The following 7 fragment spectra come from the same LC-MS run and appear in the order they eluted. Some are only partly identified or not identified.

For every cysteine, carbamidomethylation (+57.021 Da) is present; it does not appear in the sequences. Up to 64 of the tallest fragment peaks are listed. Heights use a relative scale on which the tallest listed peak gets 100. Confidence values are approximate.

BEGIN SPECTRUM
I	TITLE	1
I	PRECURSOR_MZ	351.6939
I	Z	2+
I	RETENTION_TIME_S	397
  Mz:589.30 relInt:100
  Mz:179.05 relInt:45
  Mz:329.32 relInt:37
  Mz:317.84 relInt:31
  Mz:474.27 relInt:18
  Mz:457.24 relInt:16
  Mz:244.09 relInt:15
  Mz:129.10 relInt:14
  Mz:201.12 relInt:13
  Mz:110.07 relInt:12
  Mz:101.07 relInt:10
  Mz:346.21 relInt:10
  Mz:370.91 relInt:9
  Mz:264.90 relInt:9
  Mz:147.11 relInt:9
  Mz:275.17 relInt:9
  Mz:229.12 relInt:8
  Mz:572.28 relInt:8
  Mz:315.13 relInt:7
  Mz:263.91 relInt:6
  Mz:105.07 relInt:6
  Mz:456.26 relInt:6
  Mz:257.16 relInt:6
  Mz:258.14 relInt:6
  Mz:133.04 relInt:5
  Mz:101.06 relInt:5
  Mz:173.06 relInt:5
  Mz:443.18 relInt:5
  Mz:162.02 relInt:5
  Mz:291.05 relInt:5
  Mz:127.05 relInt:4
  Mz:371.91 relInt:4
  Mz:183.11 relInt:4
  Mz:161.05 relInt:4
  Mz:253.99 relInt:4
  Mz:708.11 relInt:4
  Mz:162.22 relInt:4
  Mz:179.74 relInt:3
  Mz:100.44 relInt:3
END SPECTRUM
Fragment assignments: none made
Hits: unidentified
Precursor neutral mass: 701.373 Da

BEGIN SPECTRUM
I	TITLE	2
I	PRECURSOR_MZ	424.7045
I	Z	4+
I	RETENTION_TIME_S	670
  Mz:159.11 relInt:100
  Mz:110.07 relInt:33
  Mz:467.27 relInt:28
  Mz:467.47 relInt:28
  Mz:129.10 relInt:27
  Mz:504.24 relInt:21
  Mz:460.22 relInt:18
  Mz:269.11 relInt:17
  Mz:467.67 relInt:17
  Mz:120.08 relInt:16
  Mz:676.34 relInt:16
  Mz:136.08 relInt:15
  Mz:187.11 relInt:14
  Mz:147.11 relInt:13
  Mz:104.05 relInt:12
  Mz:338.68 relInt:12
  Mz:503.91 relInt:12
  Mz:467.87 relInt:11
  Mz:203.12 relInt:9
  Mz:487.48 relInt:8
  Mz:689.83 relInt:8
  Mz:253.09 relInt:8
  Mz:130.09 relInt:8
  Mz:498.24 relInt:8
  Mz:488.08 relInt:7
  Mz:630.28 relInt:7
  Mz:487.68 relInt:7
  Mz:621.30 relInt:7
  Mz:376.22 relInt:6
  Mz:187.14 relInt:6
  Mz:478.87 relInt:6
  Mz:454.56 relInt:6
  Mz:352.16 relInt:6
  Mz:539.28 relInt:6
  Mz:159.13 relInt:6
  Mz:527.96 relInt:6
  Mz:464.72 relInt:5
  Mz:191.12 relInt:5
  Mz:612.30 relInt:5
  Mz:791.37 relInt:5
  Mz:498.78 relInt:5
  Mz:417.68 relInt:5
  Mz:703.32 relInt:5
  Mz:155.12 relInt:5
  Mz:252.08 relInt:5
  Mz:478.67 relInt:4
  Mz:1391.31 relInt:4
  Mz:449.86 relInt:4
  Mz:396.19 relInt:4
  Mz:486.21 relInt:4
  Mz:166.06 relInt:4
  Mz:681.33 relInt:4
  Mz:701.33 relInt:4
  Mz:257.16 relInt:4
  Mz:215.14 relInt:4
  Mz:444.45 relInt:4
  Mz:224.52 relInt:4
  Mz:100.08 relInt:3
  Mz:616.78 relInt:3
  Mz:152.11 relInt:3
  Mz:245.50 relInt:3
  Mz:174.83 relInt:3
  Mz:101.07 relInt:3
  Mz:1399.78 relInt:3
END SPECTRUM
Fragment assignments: none made
Hits: not identified
Precursor neutral mass: 1694.789 Da

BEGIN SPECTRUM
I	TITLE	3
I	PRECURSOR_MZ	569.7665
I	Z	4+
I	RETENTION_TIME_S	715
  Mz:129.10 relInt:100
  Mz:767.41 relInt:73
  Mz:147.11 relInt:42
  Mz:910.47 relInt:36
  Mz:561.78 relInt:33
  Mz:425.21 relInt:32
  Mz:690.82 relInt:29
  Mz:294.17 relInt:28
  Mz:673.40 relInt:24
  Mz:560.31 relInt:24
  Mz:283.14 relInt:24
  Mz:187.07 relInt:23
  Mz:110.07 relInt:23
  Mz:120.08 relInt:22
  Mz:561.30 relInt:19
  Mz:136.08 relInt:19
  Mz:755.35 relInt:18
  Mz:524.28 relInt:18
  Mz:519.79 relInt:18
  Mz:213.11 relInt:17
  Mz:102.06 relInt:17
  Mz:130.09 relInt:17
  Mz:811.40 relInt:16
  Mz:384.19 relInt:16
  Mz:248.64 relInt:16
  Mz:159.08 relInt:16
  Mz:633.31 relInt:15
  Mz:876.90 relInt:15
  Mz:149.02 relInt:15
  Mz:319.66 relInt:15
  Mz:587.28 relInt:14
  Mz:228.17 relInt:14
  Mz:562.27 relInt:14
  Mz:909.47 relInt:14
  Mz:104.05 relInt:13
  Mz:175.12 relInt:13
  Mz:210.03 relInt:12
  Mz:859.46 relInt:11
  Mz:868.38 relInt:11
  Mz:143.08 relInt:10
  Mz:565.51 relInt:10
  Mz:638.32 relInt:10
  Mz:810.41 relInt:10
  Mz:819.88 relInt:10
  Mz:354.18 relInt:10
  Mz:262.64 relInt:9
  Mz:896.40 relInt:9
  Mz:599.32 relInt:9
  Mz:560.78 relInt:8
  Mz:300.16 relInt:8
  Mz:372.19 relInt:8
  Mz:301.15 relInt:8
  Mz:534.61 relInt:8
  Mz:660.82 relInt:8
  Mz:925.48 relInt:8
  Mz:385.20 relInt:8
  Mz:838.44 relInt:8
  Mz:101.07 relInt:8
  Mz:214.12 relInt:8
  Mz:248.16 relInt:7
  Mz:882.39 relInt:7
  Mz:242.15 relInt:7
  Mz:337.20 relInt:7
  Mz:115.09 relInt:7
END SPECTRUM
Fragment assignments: 101.07 [Imm-Q], 102.06 [Imm-E], 104.05 [Imm-M], 110.07 [Imm-H], 120.08 [Imm-F], 129.10 [y1-H2O], 130.09 [y1-NH3], 147.11 [y1], 213.11 [b3(2+)], 262.64 [b4(2+)], 294.17 [b2], 319.66 [b5(2+)], 425.21 [b3], 524.28 [b4], 565.51 [prec-NH3(4+)], 633.31 [y10(2+)], 638.32 [b5], 690.82 [y11(2+)], 755.35 [y12(2+)], 819.88 [y13(2+)], 868.38 [y14-NH3(2+)], 876.90 [y14(2+)], 896.40 [b7]
Hits: {"RHMVNEEDENQDRETVFK": "90%"}
Elemental formula: C93H146N30O35S; Error: +3.6 ppm; Precursor neutral mass: 2275.037 Da

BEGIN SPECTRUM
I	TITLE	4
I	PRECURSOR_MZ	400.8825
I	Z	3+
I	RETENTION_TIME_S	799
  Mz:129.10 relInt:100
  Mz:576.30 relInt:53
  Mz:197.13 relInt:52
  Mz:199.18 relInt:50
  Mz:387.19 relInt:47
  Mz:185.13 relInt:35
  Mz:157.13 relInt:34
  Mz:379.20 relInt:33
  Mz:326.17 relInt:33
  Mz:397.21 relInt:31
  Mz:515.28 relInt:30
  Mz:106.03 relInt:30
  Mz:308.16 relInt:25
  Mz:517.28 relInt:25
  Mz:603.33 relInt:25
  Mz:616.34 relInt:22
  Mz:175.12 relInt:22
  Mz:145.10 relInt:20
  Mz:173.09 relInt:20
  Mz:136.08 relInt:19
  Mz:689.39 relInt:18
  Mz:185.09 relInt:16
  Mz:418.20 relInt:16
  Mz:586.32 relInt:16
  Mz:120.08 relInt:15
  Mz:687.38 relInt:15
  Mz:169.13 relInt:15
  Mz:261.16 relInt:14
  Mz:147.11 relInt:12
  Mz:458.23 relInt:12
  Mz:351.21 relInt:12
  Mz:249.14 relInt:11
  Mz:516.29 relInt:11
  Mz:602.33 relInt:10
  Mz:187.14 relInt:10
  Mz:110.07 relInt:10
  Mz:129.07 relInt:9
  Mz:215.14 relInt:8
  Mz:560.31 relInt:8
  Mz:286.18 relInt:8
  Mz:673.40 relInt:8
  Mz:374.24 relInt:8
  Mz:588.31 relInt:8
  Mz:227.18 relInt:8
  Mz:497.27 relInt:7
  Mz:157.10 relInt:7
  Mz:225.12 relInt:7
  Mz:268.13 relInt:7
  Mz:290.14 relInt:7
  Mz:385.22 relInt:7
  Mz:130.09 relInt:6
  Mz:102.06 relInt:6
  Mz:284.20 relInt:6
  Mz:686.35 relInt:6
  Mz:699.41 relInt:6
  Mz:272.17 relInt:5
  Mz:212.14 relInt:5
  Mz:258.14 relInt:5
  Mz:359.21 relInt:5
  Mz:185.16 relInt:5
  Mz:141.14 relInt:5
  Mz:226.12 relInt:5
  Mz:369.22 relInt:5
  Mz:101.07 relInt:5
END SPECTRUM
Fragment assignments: 102.06 [a1], 175.12 [y1], 185.09 [b3-H2O(2+)], 249.14 [b4-H2O(2+)], 258.14 [b2], 272.17 [y2], 387.19 [b3], 497.27 [b4-H2O], 515.28 [b4], 686.35 [y5]
Hits: {"EKEKEERPR": "85%"}
Elemental formula: C49H85N17O18; Error: -0.1 ppm; Precursor neutral mass: 1199.626 Da

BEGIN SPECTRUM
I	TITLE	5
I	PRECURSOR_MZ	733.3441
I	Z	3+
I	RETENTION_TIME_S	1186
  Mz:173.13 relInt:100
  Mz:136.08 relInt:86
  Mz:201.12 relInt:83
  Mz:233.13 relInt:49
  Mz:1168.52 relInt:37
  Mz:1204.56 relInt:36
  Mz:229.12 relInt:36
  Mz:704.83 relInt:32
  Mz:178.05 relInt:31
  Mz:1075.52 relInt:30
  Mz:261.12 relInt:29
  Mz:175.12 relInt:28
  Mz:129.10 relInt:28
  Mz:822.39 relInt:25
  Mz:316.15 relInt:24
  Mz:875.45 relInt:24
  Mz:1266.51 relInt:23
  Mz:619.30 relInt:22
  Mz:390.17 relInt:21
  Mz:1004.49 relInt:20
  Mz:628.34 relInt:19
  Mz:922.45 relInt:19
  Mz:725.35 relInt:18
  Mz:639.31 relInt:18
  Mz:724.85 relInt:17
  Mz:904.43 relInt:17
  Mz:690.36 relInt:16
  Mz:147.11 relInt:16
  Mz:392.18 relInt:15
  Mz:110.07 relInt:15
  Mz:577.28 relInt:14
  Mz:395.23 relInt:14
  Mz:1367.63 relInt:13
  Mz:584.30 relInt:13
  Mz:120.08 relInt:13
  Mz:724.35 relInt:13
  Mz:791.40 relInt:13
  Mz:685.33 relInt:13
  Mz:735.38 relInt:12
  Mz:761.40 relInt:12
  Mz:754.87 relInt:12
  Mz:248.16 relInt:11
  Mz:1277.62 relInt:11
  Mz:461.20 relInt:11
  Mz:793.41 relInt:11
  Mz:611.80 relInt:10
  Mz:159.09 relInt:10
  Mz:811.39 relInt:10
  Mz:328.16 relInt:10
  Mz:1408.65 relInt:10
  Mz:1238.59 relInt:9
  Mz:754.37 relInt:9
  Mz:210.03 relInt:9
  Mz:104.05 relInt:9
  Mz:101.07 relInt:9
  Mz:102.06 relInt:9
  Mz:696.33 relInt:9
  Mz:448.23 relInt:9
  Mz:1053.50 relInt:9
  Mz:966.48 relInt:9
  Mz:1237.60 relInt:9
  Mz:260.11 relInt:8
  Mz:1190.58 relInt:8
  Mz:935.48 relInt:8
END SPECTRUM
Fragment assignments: none made
Hits: none found
Precursor neutral mass: 2197.010 Da

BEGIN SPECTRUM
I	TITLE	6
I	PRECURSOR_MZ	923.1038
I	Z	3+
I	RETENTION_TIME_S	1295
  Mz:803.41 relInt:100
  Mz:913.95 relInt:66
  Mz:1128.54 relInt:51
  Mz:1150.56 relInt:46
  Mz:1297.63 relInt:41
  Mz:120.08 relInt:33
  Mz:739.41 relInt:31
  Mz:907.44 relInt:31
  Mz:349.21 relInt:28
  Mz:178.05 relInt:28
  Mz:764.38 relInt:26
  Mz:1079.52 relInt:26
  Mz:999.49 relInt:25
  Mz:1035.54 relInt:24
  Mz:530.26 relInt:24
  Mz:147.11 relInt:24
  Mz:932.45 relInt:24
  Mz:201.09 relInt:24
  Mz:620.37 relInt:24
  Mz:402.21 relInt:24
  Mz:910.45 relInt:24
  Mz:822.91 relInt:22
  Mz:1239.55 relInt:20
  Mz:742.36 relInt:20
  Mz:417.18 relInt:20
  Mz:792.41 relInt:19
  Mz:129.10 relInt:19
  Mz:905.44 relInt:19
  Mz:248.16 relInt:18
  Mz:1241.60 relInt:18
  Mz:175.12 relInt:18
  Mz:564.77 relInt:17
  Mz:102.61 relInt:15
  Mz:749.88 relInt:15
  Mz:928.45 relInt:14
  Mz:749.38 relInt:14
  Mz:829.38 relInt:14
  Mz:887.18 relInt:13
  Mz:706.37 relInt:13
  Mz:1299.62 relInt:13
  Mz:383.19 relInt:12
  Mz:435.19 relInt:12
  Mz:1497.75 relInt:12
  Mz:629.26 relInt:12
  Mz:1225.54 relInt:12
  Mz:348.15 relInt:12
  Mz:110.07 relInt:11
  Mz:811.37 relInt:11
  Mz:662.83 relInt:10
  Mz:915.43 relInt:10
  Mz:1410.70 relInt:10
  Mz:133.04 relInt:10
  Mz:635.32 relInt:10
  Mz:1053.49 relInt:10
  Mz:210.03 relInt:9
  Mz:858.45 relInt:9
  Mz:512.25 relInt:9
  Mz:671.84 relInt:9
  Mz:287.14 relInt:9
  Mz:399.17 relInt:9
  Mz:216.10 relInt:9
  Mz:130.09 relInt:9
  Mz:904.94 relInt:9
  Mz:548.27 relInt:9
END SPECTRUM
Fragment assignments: none made
Hits: no peptide assigned
Precursor neutral mass: 2766.290 Da

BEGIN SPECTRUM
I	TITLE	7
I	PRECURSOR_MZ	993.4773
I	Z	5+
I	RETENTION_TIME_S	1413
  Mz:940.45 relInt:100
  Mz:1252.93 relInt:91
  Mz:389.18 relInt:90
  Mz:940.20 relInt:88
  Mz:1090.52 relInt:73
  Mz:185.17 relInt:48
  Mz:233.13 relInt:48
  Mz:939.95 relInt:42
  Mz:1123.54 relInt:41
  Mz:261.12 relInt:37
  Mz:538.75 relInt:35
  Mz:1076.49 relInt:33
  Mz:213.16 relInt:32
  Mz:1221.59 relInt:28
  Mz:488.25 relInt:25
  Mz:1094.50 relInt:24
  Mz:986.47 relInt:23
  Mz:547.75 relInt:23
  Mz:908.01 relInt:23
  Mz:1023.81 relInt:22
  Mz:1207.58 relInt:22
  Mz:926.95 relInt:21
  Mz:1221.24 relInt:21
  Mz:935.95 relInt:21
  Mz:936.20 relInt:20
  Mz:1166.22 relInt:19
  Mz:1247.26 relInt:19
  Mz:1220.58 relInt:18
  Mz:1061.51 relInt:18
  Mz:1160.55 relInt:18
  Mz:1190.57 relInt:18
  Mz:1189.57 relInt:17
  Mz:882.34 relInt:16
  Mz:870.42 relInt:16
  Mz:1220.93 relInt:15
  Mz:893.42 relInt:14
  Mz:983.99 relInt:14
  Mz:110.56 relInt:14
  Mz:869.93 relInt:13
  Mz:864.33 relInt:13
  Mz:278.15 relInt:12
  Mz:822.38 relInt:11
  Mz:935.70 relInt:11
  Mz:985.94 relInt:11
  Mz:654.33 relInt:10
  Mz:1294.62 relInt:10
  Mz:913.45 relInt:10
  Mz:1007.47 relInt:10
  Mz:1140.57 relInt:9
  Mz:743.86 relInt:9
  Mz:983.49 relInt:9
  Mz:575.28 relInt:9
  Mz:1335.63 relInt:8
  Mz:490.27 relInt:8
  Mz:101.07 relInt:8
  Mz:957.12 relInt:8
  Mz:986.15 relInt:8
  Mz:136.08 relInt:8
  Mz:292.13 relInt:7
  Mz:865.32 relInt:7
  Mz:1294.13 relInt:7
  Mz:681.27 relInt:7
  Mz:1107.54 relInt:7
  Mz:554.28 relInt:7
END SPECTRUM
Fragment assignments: none made
Hits: no reliable match
Precursor neutral mass: 4962.350 Da

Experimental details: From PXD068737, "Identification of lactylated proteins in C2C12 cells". organism=Mus musculus. The study examines a lactate-responsive subtype of mitochondria-derived vesicles in mouse C2C12 muscle cells. Cells treated with lactate were lysed and lactylated proteins were enriched by immunoprecipitation with an anti-lactyl-lysine antibody and identified by LC-MS/MS. A single immunoprecipitation run is deposited. C2C12 cells treated with 50 mM lactate; lysates immunoprecipitated with anti-lactyl antibody; LC-MS/MS on Orbitrap Exploris 480. Recorded for this sample: strain: C2C12; material: cells; treatment: lactate; dose: 50 mM; extract: anti-lactyl-lysine immunoprecipitation. Digestion of the proteins employed trypsin. Spectra were recorded on Orbitrap Exploris 480 using HCD fragmentation.